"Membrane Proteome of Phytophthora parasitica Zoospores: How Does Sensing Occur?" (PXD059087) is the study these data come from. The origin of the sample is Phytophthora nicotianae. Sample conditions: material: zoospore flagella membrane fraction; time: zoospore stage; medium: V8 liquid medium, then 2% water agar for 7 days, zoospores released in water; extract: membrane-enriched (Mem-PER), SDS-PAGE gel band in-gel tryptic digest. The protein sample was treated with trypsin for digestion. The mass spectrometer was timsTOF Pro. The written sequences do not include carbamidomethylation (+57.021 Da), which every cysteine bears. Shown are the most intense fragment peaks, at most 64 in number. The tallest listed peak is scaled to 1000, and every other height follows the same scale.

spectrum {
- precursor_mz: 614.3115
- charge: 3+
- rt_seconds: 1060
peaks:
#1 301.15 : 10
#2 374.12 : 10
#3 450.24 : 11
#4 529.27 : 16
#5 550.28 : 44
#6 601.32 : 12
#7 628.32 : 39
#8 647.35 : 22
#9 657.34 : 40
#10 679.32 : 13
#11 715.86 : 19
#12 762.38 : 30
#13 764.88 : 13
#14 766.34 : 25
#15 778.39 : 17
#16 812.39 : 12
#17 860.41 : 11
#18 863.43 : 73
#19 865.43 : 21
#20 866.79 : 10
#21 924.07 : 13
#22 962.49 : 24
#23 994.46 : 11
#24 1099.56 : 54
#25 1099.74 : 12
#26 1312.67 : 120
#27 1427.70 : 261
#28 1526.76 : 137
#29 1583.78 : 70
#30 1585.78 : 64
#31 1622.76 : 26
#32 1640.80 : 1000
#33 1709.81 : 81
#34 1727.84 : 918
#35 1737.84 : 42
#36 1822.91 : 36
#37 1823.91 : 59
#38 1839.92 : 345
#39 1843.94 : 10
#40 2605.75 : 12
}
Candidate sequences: {"LSGGVDGGVHVTDVTNASR": 0.99}
Modified residues: none; Formula: C75H125N25O29; Matched intensity: 78%; Backbone bonds with an ion: 12 of 18; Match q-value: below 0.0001; Measured neutral mass: 1839.913 Da; Order taken from the database: G8-V9, V14-R19
Annotated peaks: y17 at 1640.80, y18 at 1727.84, y14 at 1427.70, y15 at 1526.76, y13 at 1312.67, y18-H2O at 1709.81, y8 at 863.43, y16 at 1583.78, y10 at 1099.56, y10^2 at 550.28, y12^2 at 628.32, y7 at 762.38, y9 at 962.49, y6 at 647.35, b6 at 529.27, y17-NH3^2 at 812.39, SGGV internal at 301.15